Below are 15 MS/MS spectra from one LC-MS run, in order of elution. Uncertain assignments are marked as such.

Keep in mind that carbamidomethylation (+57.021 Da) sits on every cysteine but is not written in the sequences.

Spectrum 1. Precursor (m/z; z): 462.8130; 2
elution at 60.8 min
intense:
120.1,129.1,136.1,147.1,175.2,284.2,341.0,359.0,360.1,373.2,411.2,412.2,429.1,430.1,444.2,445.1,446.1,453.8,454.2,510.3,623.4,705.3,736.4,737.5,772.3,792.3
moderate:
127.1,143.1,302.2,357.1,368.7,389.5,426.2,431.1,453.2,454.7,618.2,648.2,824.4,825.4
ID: unidentified
Observed mass: 923.611 Da

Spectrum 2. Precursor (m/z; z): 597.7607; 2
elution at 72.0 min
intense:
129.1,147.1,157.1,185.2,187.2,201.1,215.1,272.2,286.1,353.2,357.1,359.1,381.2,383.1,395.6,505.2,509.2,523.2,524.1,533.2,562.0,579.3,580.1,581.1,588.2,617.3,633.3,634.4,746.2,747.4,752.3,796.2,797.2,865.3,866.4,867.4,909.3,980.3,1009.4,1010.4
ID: DVAIDM(ox)M(ox)DPR (moderate)
Observed mass: 1193.507 Da
Assignments: 157.1: y1-H2O; 187.2: a2; 215.1: b2; 272.2: y2; 286.1: b3; 381.2: b4-H2O; 796.2: y6; 797.2: y6 M+1; 909.3: y7; 980.3: y8

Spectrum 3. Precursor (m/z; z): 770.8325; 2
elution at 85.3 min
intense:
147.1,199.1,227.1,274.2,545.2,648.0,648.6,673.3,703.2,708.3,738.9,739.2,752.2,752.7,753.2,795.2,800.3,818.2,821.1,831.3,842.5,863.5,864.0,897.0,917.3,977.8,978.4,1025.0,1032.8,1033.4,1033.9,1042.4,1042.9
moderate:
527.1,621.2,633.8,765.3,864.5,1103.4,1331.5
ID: none found
Observed mass: 1539.650 Da

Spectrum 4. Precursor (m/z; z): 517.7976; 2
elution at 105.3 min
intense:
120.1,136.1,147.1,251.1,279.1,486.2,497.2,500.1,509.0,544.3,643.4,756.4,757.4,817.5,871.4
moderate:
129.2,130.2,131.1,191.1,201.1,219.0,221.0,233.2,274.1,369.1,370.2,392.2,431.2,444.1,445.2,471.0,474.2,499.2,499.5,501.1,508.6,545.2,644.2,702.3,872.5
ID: unassigned
Observed mass: 1033.581 Da

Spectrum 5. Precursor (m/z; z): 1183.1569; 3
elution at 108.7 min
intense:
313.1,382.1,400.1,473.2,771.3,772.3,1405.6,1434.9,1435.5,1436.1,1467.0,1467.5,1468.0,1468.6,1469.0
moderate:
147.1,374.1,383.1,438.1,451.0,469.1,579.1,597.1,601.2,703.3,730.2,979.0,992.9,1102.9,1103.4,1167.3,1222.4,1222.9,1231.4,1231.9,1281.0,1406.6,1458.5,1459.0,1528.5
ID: (pyro)-QGSGSSQPM(ox)EVQEGYGFGSDDPYSSAEPHVSGM(ox)K (high)
Molecular formula: C148H215N39O59S2 | Observed mass: 3546.449 Da | Order not shown by the fragments: Q1-G4, S6-Q7, P8-E10, G14-Y15, G16-D21, P22-E27, P28-V30, S31-M33
Assignments: 147.1: y1; 313.1: b4; 382.1: b5-H2O; 383.1: b5-H2O M+1; 400.1: b5; 438.1: y4; 469.1: b6-H2O; 597.1: b7-H2O; 703.3: y13(2+); 771.3: y7; 772.3: y7 M+1; 992.9: y19(2+); 1102.9: y21(2+); 1167.3: y22(2+); 1222.4: y23-NH3(2+) or y23-H2O(2+); 1231.4: y23(2+); 1281.0: y24(2+); 1405.6: y13; 1406.6: y13 M+1; 1467.5: y27(2+)

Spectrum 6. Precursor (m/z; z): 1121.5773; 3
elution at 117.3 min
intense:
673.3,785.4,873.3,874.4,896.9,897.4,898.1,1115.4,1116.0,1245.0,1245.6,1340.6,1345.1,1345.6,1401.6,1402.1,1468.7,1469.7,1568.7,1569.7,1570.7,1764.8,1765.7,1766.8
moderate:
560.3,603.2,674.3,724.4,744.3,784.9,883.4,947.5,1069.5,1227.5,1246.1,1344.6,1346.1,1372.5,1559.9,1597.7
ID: no confident match
Observed mass: 3361.710 Da

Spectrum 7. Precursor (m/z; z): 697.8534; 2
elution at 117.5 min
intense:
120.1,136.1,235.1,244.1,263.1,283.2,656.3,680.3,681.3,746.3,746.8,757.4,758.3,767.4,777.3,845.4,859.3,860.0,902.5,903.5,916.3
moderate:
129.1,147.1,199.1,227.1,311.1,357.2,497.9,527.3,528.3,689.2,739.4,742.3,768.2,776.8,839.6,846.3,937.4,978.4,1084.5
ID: EESFGPIM(ox)IISR (low) / YFFAVDTAYVAK (very low)
Observed mass: 1393.692 Da
Assignments, assuming the first: 120.1: F immonium; 357.2: y3-H2O; 742.3: b7-H2O; 845.4: y7; 846.3: y7 M+1; 902.5: y8; 903.5: y8 M+1

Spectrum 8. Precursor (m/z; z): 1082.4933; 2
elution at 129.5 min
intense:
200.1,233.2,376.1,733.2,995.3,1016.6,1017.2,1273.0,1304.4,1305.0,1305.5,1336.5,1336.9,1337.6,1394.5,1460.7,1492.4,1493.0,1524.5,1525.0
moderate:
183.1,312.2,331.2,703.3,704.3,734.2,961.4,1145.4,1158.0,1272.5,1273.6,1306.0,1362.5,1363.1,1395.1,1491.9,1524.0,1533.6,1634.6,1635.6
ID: DPVFATCGQQVDIWDEQR (high)
Molecular formula: C93H138N26O32S | Observed mass: 2162.972 Da | Order not shown by the fragments: D1-V3, F4-A5, C7-V11, D12-I13, W14-R18
Assignments: 312.2: b3; 733.2: y5; 734.2: y5 M+1; 961.4: y7; 1533.6: y12; 1634.6: y13; 1635.6: y13 M+1

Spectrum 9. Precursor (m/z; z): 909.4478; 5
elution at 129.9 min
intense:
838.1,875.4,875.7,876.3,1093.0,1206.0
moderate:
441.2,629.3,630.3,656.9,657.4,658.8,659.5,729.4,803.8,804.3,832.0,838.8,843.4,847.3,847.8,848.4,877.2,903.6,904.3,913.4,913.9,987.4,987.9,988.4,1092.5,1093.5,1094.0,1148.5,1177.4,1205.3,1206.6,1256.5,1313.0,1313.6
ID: SLFGEDEKELGEETEIIPTLEPLPPHEVPGHQSVFM(ox)NEPR (high)
Molecular formula: C201H308N50O68S | Observed mass: 4542.203 Da | Order not shown by the fragments: S1-L10, G11-E15, T19-P29, G30-R40
Assignments: 659.5: y11(2+); 843.4: y22(3+); 847.3: b15(2+); 875.7: y23(3+); 913.4: y24(3+); 1148.5: b10; 1313.0: y23(2+)

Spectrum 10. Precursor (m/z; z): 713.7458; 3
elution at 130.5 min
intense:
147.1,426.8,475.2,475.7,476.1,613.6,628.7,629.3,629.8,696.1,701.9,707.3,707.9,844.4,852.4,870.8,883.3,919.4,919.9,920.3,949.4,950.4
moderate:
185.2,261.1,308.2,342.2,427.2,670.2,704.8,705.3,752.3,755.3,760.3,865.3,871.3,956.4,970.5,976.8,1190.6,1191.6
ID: VTQSPGTVIPPLPPPSSVLPR (high)
Molecular formula: C98H163N25O28 | Observed mass: 2138.216 Da | Order not shown by the fragments: V1-T2, Q3-I9, P10-L12, P15-R21
Assignments: 426.8: y8(2+); 475.2: y9(2+); 628.7: y12(2+); 707.9: precursor-H2O(3+); 752.3: b8-H2O; 755.3: y7; 852.4: y8; 865.3: b9-H2O; 883.3: b9; 949.4: y9; 950.4: y9 M+1; 970.5: y19(2+); 1190.6: b12; 1191.6: b12 M+1

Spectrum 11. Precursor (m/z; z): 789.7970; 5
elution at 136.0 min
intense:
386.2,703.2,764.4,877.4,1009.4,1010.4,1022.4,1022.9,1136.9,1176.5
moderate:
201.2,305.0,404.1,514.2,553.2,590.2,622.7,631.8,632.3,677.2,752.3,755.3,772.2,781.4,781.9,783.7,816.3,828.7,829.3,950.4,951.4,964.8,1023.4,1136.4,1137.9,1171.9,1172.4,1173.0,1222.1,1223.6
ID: VTSAIHLIDPNTLQVADIDGNTFWSHPFNSLCHPK (high)
Molecular formula: C177H266N48O53S | Observed mass: 3943.949 Da | Order not shown by the fragments: V1-T2, S3-H6, L7-D9, P10-T12, L13-Q14, A16-I18, G20-F23, W24-K35
Assignments: 201.2: b2; 305.0: b6(2+); 632.3: b12(2+); 755.3: y12(2+); 781.9: y20(3+); 950.4: b9; 1009.4: b19(2+); 1022.4: y17(2+); 1136.4: y19(2+) or b22-H2O(2+); 1172.4: y20(2+); 1222.1: y21(2+)

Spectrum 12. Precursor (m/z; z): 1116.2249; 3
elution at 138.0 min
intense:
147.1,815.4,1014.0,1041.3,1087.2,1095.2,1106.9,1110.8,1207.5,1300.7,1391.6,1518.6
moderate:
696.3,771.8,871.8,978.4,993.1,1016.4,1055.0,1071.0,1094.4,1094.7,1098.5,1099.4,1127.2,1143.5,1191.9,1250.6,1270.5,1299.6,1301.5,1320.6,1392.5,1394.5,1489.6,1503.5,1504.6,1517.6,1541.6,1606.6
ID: SPQGPGGGGINVQEILTSIM(ox)GSPNSHPSEELLK (high)
Molecular formula: C142H232N40O51S | Observed mass: 3345.653 Da | Order not shown by the fragments: P5-I10, N11-I15, L16-T17, S18-I19, G21-S22, P23-H26, P27-L32
Assignments: 147.1: y1; 696.3: b15(2+); 771.8: y14(2+); 815.4: y7; 871.8: y16(2+); 978.4: y18(2+); 993.1: y29(3+); 1055.0: y31(3+); 1087.2: y32(3+); 1250.6: y11; 1270.5: y23(2+); 1320.6: y12-NH3; 1391.6: b15; 1392.5: b15 M+1; 1394.5: y13; 1489.6: y29(2+); 1517.6: y30(2+); 1541.6: y14

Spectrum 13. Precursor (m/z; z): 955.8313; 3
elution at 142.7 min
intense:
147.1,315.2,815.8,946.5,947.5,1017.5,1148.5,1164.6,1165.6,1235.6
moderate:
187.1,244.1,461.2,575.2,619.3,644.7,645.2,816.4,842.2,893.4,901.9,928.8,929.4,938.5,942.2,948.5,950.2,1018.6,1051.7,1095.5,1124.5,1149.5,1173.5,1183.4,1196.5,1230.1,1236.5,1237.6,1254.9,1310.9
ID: AGLSLKDM(ox)DLIDVNEAFAPQFLSVQK (high)
Molecular formula: C128H205N31O41S | Observed mass: 2864.472 Da | Order not shown by the fragments: A1-K6, D7-I11, V13-E15, P19-L22, S23-Q25
Assignments: 147.1: y1; 461.2: y4; 644.7: b12(2+); 815.8: b15(2+); 929.4: b9-H2O; 946.5: y8; 1017.5: y9; 1018.6: y9 M+1; 1148.5: y20(2+); 1164.6: y10; 1165.6: y10 M+1; 1173.5: b11; 1235.6: y11; 1236.5: y11 M+1

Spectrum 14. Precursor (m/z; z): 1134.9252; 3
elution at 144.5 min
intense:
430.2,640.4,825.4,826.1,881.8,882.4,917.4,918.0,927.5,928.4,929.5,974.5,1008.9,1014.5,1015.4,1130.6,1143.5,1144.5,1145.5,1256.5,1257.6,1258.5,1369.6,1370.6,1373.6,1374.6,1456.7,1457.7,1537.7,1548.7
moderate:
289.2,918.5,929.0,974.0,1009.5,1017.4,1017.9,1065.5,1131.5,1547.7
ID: VIDLTHDNKDDLQAAIALSLLESPNIQADNR (high)
Molecular formula: C145H240N42O52 | Observed mass: 3401.754 Da | Order not shown by the fragments: V1-A15, P24-D29, N30-R31
Assignments: 289.2: y2; 825.4: b15(2+); 826.1: b23(3+); 882.4: b16(2+); 918.0: b17(2+); 927.5: y8; 928.4: y8 M+1; 974.5: b18(2+); 1014.5: y9; 1015.4: y9 M+1; 1017.9: b19(2+); 1065.5: b20-NH3(2+) or b20-H2O(2+); 1130.6: b21(2+); 1143.5: y10; 1144.5: y10 M+1; 1256.5: y11; 1257.6: y11 M+1; 1369.6: y12; 1370.6: y12 M+1; 1456.7: y13; 1457.7: y13 M+1; 1548.7: b29-H2O(2+)

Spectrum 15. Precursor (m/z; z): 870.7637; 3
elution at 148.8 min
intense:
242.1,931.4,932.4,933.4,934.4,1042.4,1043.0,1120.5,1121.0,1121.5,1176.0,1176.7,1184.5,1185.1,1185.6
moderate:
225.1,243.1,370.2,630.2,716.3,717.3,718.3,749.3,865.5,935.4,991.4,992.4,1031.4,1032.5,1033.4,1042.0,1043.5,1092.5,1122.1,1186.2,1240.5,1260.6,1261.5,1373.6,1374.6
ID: SSWPLTFEPSAGIFVGNAGAM(ox)GLER (low)
Observed mass: 2609.269 Da
Assignments: 749.3: y7; 931.4: b18(2+); 991.4: y10; 992.4: y10 M+1; 1185.6: b11-H2O; 1260.6: b12; 1261.5: b12 M+1; 1373.6: b13; 1374.6: b13 M+1

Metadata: Material from Mus musculus was analysed. HA immunoprecipitation, on-bead/in-solution tryptic digestion, StageTip cleanup; 50 cm EASY-Spray C18, 190 min gradient on Ultimate 3000 coupled to Orbitrap Fusion Lumos, HCD with ion trap MS2. The protease here was trypsin. MS2 spectra: HCD, acquired on Orbitrap Fusion Lumos. Expect fragment mass errors of up to 0.5 m/z.